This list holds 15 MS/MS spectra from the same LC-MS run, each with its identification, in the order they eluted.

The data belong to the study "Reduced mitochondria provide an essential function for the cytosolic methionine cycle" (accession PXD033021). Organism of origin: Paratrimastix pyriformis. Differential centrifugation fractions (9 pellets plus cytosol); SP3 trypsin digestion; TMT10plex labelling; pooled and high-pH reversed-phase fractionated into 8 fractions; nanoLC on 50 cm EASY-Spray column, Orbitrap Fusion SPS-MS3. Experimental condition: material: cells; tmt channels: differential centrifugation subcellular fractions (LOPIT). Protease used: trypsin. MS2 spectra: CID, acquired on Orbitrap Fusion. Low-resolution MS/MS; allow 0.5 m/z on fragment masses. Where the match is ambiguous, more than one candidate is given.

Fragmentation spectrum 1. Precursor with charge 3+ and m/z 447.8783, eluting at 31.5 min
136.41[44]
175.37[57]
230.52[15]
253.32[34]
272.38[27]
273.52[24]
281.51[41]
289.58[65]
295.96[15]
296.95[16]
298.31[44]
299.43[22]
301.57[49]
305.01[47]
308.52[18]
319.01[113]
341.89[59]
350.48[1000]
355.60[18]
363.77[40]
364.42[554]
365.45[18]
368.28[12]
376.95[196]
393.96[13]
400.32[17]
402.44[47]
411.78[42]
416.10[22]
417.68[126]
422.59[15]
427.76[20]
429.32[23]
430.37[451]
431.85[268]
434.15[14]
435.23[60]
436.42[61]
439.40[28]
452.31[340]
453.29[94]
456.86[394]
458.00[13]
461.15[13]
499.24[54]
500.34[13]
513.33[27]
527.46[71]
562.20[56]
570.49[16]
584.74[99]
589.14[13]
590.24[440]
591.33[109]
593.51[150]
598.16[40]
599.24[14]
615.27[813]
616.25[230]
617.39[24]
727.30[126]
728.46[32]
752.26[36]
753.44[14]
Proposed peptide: (tmt)-AEC(cam)HYYNR
P(correct): 99%
Residues whose order the peaks leave open: A1-E2
Matched peaks:
- y1+, 175.37
- b4++, 364.42
- y5++, 376.95
- b2+, 430.37
- y3-NH3+, 435.23
- y3+, 452.31
- y3+ iso1, 453.29
- y6++, 456.86
- b6++, 527.46
- b7++, 584.74
- b3+, 590.24
- b3+ iso1, 591.33
- y4+, 615.27
- y4+ iso1, 616.25
- b4+, 727.30
- b4+ iso1, 728.46

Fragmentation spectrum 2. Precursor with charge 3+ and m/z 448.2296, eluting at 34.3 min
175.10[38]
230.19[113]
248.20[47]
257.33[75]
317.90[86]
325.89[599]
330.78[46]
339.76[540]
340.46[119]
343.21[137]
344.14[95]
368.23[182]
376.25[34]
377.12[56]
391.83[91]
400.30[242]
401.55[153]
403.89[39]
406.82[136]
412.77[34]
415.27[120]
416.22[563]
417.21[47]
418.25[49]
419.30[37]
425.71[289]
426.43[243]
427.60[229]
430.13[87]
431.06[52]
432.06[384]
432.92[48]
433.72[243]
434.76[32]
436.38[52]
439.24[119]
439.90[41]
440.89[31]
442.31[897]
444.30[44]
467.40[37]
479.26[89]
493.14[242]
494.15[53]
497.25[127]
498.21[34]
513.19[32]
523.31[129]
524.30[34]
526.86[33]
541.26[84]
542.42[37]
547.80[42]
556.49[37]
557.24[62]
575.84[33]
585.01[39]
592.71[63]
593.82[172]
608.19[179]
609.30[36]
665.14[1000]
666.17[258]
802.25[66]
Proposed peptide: (tmt)-LTPHGDTC(cam)GR
P(correct): 99%
Residues whose order the peaks leave open: T7-G9
Matched peaks:
- y1+, 175.10
- b4++, 339.76
- b1+, 343.21
- b5++, 368.23
- y7++, 401.55
- a2+, 416.22
- b6++, 425.71
- prec-H2O+++, 442.31
- b2+, 444.30
- y4+, 493.14
- y4+ iso1, 494.15
- b3-H2O+, 523.31
- b3-H2O+ iso1, 524.30
- b3+, 541.26
- b3+ iso1, 542.42
- y5+, 608.19
- y5+ iso1, 609.30
- y6+, 665.14
- y6+ iso1, 666.17
- y7+, 802.25

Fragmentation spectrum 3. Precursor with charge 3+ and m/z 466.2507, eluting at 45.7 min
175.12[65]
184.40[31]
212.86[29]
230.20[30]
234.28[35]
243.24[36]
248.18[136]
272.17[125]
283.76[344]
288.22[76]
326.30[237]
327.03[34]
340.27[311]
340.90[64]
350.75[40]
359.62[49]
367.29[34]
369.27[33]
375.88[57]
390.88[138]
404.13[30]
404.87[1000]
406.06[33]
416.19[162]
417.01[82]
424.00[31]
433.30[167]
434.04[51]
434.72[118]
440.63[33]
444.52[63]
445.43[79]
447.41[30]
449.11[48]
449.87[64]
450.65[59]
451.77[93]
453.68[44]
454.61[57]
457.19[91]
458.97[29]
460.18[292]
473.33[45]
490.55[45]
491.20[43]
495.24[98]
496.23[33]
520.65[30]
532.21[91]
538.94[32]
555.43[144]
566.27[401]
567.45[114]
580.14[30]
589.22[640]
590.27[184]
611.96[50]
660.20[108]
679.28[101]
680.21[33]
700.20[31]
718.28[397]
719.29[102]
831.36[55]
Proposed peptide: (tmt)-HGAALEGDELR
P(correct): 99%
Residues whose order the peaks leave open: G2-A3, D8-E9
Matched peaks:
- y1+, 175.12
- b3++, 248.18
- b4++, 283.76
- y2+, 288.22
- b5++, 340.27
- y6++, 359.62
- b1+, 367.29
- b6++, 404.87
- y7++, 416.19
- b7++, 433.30
- y8++, 451.77
- prec-H2O+++, 460.18
- b3+, 495.24
- b3+ iso1, 496.23
- y4+, 532.21
- b9++, 555.43
- b4+, 566.27
- b4+ iso1, 567.45
- y5+, 589.22
- y5+ iso1, 590.27
- b5+, 679.28
- b5+ iso1, 680.21
- y6+, 718.28
- y6+ iso1, 719.29
- y7+, 831.36

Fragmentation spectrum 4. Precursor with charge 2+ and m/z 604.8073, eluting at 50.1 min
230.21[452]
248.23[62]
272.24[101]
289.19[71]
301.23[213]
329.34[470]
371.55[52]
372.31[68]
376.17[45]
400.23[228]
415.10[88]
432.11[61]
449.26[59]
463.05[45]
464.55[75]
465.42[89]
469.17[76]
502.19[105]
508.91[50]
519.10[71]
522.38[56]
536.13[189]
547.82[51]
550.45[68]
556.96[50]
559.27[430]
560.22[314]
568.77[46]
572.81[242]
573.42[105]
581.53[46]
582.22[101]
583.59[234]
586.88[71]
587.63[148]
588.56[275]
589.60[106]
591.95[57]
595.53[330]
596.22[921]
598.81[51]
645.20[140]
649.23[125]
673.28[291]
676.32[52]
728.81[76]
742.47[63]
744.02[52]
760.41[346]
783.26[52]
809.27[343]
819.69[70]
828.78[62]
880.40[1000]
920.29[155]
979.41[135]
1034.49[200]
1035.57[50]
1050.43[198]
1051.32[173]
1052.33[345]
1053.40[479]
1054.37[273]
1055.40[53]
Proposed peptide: (tmt)-VAC(cam)ISC(cam)NR
P(correct): 99%
Residues whose order the peaks leave open: none
Matched peaks:
- y2+, 289.19
- a1+, 301.23
- b1+, 329.34
- a2+, 372.31
- b2+, 400.23
- y3-NH3+, 432.11
- y3+, 449.26
- y4-NH3+, 519.10
- y4+, 536.13
- prec-H2O++, 596.22
- y5+, 649.23
- b4+, 673.28
- b5-H2O+, 742.47
- b5+, 760.41
- y6+, 809.27
- y7+, 880.40
- b6+, 920.29
- b7+, 1034.49
- b7+ iso1, 1035.57

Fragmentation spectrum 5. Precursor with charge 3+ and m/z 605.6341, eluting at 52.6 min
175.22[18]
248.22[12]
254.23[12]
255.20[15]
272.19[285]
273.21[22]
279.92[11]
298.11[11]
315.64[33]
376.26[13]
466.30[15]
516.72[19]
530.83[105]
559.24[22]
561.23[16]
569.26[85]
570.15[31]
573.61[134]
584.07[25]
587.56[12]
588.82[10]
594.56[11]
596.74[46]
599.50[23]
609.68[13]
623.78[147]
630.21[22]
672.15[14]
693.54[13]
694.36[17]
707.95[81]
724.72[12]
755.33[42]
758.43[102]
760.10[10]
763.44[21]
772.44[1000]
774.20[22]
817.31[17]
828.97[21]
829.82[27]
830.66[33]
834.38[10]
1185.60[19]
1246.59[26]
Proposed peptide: (tmt)-ERDFGPEGEPAEPR
P(correct): 99%
Residues whose order the peaks leave open: E1-D3, F4-G5, P6-E7, P10-A11, P13-R14
Matched peaks:
- y2+, 272.19
- b3++, 315.64
- b7++, 530.83
- b8++, 559.24
- y5+, 569.26
- y5+ iso1, 570.15
- b9++, 623.78
- b3+, 630.21
- b11++, 707.95
- y7+, 755.33
- b12-H2O++, 763.44
- b12++, 772.44
- b5+, 834.38
- b9+, 1246.59

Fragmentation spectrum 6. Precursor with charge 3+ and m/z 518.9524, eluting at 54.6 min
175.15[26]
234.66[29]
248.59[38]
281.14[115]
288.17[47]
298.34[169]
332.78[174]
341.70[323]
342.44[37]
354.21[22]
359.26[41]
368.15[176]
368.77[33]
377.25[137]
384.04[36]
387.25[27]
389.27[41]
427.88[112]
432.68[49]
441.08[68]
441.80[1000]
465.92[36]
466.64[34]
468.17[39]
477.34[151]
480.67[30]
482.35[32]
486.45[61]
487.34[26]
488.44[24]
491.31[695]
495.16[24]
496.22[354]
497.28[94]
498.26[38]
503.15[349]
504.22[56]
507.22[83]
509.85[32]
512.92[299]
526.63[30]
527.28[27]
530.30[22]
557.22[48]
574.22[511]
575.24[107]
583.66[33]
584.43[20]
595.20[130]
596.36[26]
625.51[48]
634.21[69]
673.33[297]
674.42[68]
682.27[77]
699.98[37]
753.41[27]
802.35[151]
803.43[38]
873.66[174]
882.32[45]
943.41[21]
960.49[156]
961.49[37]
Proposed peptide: (tmt)-EHVSAEVANTIR
P(correct): 99%
Residues whose order the peaks leave open: none
Matched peaks:
- y1+, 175.15
- b2++, 248.59
- y2+, 288.17
- b3++, 298.34
- b4-H2O++, 332.78
- b4++, 341.70
- b1+, 359.26
- b5-H2O++, 368.15
- b5++, 377.25
- y3+, 389.27
- b6++, 441.80
- a2+, 468.17
- y9++, 480.67
- b7++, 491.31
- b2+, 496.22
- b2+ iso1, 497.28
- y4+, 503.15
- y4+ iso1, 504.22
- prec-H2O+++, 512.92
- y10++, 530.30
- y5-NH3+, 557.22
- y5+, 574.22
- y5+ iso1, 575.24
- b3+, 595.20
- b3+ iso1, 596.36
- b10++, 634.21
- y6+, 673.33
- y6+ iso1, 674.42
- b4+, 682.27
- b5+, 753.41
- y7+, 802.35
- y7+ iso1, 803.43
- b6+, 882.32
- y9-NH3+, 943.41
- y9+, 960.49
- y9+ iso1, 961.49

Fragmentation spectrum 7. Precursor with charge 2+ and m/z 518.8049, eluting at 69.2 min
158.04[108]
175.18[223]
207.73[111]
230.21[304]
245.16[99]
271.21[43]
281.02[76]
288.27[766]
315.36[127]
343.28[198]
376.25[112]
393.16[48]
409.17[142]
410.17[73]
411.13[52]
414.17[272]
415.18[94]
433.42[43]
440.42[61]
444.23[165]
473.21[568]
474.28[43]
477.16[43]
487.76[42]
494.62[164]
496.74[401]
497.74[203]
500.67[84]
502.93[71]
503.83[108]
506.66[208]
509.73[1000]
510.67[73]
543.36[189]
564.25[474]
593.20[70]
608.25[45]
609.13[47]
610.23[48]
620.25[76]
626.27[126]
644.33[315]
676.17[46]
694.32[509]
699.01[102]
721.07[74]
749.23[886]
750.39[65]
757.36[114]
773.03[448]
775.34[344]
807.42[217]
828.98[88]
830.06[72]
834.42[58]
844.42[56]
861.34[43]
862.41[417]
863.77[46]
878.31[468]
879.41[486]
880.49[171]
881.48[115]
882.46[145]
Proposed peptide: (tmt)-LTVTMSR
P(correct): 99%
Residues whose order the peaks leave open: none
Matched peaks:
- y1-NH3+, 158.04
- y1+, 175.18
- y2-NH3+, 245.16
- a1+, 315.36
- b1+, 343.28
- y3+, 393.16
- b2+, 444.23
- y4-NH3+, 477.16
- prec-H2O++, 509.73
- b3+, 543.36
- y5+, 593.20
- b4-H2O+, 626.27
- b4+, 644.33
- y6-H2O+, 676.17
- y6+, 694.32
- b5-H2O+, 757.36
- b5+, 775.34
- a6+, 834.42
- b6-H2O+, 844.42
- b6+, 862.41

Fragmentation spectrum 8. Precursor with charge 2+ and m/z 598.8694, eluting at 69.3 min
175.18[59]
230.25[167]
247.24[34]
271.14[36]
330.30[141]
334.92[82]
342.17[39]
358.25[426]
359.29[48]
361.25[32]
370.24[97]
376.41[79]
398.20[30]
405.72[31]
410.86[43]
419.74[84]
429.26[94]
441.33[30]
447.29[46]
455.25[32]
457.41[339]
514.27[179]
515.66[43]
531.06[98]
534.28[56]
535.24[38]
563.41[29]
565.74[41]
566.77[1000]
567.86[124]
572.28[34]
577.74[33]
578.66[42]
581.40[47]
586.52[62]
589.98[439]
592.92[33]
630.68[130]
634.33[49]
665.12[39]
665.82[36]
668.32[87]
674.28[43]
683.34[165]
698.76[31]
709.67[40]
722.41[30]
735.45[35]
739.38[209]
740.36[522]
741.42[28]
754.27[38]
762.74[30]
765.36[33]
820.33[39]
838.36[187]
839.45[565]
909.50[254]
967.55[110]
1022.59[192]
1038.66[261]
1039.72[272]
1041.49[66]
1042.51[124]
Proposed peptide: (tmt)-QVGPGAVALR
P(correct): 99%
Residues whose order the peaks leave open: P4-G5
Matched peaks:
- y1+, 175.18
- y2-NH3+, 271.14
- a1+, 330.30
- b1+, 358.25
- a2+, 429.26
- y4-NH3+, 441.33
- b2+, 457.41
- b3+, 514.27
- prec-H2O++, 589.98
- b5+, 668.32
- y7+, 683.34
- b6+, 739.38
- y8+, 740.36
- y8+ iso1, 741.42
- b7+, 838.36
- y9+, 839.45
- b8+, 909.50
- b9+, 1022.59

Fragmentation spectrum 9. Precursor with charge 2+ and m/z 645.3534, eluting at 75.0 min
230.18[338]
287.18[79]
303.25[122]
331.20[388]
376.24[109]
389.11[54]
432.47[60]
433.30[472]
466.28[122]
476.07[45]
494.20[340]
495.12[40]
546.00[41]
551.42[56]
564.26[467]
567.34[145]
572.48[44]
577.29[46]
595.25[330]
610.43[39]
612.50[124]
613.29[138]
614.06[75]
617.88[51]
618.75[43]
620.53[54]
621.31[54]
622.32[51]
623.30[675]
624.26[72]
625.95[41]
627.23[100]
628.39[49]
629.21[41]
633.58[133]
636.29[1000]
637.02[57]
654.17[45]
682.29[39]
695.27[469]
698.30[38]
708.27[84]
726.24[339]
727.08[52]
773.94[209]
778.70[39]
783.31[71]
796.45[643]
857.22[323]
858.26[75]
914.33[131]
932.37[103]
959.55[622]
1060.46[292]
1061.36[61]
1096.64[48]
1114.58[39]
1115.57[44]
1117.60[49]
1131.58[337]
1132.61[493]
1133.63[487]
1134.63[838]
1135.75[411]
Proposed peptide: (tmt)-TYTMMGK(tmt)
P(correct): 99%
Residues whose order the peaks leave open: none
Matched peaks:
- a1+, 303.25
- b1+, 331.20
- y1+, 376.24
- y2+, 433.30
- a2+, 466.28
- b2-H2O+, 476.07
- b2+, 494.20
- b2+ iso1, 495.12
- y3+, 564.26
- a3+, 567.34
- b3-H2O+, 577.29
- b3+, 595.25
- prec-H2O++, 636.29
- y4+, 695.27
- a4+, 698.30
- b4-H2O+, 708.27
- b4+, 726.24
- b4+ iso1, 727.08
- y5+, 796.45
- b5+, 857.22
- b5+ iso1, 858.26
- b6+, 914.33
- y6+, 959.55

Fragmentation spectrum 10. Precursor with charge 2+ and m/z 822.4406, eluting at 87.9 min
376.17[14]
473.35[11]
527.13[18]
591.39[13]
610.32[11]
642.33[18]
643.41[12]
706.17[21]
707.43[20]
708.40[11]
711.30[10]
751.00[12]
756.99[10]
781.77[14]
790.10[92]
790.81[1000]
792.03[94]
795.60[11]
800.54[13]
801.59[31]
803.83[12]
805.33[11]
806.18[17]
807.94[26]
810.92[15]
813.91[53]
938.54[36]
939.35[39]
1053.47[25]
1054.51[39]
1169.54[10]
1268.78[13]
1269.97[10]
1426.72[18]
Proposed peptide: (tmt)-M(ox)VDDNITYAK(tmt)
P(correct): 90%
Residues whose order the peaks leave open: M1-D3, N5-K10
Matched peaks:
- b4+, 706.17
- y6+, 938.54
- y7+, 1053.47

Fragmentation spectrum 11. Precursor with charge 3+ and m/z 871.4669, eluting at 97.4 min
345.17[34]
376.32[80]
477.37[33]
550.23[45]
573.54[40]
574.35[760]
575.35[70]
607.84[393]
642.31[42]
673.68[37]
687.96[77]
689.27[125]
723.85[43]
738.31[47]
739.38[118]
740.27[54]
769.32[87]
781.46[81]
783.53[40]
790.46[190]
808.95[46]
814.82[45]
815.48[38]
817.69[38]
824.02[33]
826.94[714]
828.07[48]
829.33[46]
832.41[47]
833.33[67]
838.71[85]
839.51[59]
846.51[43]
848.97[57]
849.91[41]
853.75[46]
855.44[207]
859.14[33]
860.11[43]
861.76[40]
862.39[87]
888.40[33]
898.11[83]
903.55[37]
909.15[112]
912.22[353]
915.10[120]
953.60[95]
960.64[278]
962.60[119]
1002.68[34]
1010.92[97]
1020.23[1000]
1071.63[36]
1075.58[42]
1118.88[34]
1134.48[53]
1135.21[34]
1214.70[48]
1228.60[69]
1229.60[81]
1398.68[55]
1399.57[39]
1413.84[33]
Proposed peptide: (tmt)-DK(tmt)IGGGIDC(cam)YDGLTDPTK(tmt)
P(correct): 99%
Residues whose order the peaks leave open: K2-I3, G4-D8
Matched peaks:
- b1+, 345.17
- y1+, 376.32
- y2+, 477.37
- y3+, 574.35
- y3+ iso1, 575.35
- b8++, 607.84
- b9++, 687.96
- y4+, 689.27
- b10++, 769.32
- y5+, 790.46
- b3+, 815.48
- b11++, 826.94
- b12++, 855.44
- y14-NH3++ or y14-H2O++, 862.39
- y6+, 903.55
- b13++, 912.22
- b14-H2O++, 953.60
- y7+, 960.64
- b14++, 962.60
- b15-H2O++, 1010.92
- b15++, 1020.23
- y8+, 1075.58
- b8+, 1214.70
- y10+, 1398.68
- y10+ iso1, 1399.57

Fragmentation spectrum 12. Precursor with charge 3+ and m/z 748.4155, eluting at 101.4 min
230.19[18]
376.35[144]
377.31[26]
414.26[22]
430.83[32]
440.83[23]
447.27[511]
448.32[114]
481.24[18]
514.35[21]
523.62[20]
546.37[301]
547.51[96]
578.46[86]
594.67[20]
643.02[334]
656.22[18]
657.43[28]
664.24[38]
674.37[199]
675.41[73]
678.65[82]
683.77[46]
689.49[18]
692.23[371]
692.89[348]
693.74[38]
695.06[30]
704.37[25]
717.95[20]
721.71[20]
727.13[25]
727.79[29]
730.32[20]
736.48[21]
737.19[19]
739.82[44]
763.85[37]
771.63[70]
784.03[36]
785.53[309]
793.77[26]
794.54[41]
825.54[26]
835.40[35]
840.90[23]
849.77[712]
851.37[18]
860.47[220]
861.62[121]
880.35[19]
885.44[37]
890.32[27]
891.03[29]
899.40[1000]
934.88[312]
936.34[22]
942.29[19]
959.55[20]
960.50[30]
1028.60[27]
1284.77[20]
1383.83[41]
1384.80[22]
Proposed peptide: (tmt)-NHLTGQFQEVWQVAK(tmt)
P(correct): 99%
Residues whose order the peaks leave open: N1-H2, T4-Q6
Matched peaks:
- y1+, 376.35
- y1+ iso1, 377.31
- y5++, 430.83
- b6++, 440.83
- y2+, 447.27
- y2+ iso1, 448.32
- b2+, 481.24
- b7++, 514.35
- y3+, 546.37
- y3+ iso1, 547.51
- b8++, 578.46
- b9++, 643.02
- y4-NH3+, 657.43
- y4+, 674.37
- y4+ iso1, 675.41
- b10++, 692.23
- b11++, 785.53
- y12++, 825.54
- b12++, 849.77
- y5+, 860.47
- y5+ iso1, 861.62
- b13++, 899.40
- b14++, 934.88
- y6+, 959.55
- b9+, 1284.77
- b10+, 1383.83
- b10+ iso1, 1384.80

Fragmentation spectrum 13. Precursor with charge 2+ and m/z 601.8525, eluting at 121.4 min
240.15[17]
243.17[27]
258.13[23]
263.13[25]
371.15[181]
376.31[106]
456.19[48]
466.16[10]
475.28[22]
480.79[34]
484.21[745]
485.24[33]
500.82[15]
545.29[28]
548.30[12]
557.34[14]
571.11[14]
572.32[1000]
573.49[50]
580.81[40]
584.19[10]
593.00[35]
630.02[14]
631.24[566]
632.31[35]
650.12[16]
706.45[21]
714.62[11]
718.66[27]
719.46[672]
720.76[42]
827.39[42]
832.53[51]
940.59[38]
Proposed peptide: (ac)-AEQIFPVK(tmt)
P(correct): 99%
Residues whose order the peaks leave open: none
Matched peaks:
- b2+, 243.17
- b3+, 371.15
- y1+, 376.31
- a4+, 456.19
- y2+, 475.28
- y6++, 480.79
- b4+, 484.21
- b4+ iso1, 485.24
- y7++, 545.29
- y3+, 572.32
- y3+ iso1, 573.49
- prec-H2O++, 593.00
- b5+, 631.24
- b5+ iso1, 632.31
- y4+, 719.46
- b7+, 827.39
- y5+, 832.53

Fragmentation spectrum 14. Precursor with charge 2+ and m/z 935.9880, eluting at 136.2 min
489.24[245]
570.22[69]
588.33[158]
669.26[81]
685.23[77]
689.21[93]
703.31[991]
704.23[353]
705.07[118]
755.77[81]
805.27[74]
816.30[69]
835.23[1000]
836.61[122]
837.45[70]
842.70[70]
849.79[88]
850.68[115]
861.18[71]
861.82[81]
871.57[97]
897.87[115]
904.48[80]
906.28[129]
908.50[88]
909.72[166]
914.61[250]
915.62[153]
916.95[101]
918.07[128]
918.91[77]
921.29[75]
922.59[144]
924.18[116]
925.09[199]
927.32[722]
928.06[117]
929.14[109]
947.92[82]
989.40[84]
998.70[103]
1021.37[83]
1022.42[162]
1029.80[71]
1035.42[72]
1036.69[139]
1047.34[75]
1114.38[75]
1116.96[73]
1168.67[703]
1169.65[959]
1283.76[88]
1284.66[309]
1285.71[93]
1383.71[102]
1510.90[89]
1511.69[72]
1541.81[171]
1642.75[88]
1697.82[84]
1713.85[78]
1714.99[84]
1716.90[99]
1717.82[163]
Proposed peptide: (tmt)-TGTVDFGQFSQLWR
P(correct): 99%
Residues whose order the peaks leave open: T1-T3, G7-Q8, S10-L12, W13-R14
Matched peaks:
- b3+, 489.24
- b4-H2O+, 570.22
- b4+, 588.33
- b5-H2O+, 685.23
- y5+, 689.21
- b5+, 703.31
- b5+ iso1, 704.23
- y6+, 836.61
- y6+ iso1, 837.45
- b6+, 850.68
- prec-H2O++, 927.32
- y8+, 1021.37
- b8+, 1035.42
- y9+, 1168.67
- y10+, 1283.76
- b12+, 1510.90

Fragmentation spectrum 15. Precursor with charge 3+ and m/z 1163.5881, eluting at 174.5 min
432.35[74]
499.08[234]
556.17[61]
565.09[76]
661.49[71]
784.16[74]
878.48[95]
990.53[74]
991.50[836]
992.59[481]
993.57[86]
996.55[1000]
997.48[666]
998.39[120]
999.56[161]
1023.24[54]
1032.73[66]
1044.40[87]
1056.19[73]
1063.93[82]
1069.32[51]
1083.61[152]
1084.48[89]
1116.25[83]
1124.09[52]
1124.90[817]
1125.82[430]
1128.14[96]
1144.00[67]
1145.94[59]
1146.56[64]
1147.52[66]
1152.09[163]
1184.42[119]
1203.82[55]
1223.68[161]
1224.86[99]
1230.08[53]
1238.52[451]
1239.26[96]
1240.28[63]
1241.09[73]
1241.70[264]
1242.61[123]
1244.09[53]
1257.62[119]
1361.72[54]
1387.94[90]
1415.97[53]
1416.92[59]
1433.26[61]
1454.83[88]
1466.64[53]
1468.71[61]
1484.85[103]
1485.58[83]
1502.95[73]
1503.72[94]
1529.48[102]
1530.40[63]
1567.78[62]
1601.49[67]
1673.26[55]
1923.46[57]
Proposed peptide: (tmt)-VTDDFAIPETLDLDFINVGTSPPEQLC(cam)PR
P(correct): 90%
Residues whose order the peaks leave open: V1-A6, P8-F15, N17-V18, P22-L26, C27-R29
Matched peaks:
- y3+, 432.35
- y8++, 499.08
- b6+, 878.48
- b7+, 991.50
- b7+ iso1, 992.59
- y8+, 996.55
- y8+ iso1, 997.48
- y9+, 1083.61
- y9+ iso1, 1084.48
- b18++, 1124.90
- y10+, 1184.42
- b20++, 1203.82
- y11-H2O+, 1223.68
- y11-H2O+ iso1, 1224.86
- b21-H2O++, 1238.52
- y11+, 1241.70
- y11+ iso1, 1242.61
- y13+, 1454.83
- b26++, 1529.48
- y14+, 1567.78